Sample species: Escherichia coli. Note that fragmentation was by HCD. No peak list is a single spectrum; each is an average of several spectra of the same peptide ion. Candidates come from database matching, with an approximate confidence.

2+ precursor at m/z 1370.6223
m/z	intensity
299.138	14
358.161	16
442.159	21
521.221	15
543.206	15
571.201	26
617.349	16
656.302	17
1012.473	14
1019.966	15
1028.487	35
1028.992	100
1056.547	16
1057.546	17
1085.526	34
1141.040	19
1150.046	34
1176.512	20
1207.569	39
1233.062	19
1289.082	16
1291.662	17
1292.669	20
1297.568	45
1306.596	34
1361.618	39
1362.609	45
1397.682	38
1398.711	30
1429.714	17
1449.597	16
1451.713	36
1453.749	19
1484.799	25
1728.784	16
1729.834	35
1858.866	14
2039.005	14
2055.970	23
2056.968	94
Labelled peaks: 617.35 [y5]; 1291.66 [y11]; 1729.83 [y15]; 1858.87 [y16]; 2056.97 [y18]; 1028.99 [y18^2+]; 1085.53 [y19^2+]; 1150.05 [y20^2+]; 1207.57 [y21^2+]; 1289.08 [y22^2+]; 442.16 [b3]; 571.20 [b4]; 1449.60 [b12]; 1176.51 [b20^2+]; 1233.06 [b21^2+]; 1297.57 [b22^2+]; 2039.01 [y18-H2O]; 1019.97 [y18-H2O^2+]; 1141.04 [y20-H2O^2+]; 299.14 [a2]; 543.21 [a4]; 1361.62 [parent-H2O^2+]; 358.16 [int(DEL)]; 521.22 [int(YDEL)]; 1292.67 [y11 13C]
Best candidate: YYDELPTEGN[Deamidated]EHGQAFRDVELEK, low; YYDELPTEGNEHGQ[Deamidated]AFRDVELEK, low
From protein: Fumarate hydratase class I, aerobic (fumA, P0AC33)
Protein positions: 252-274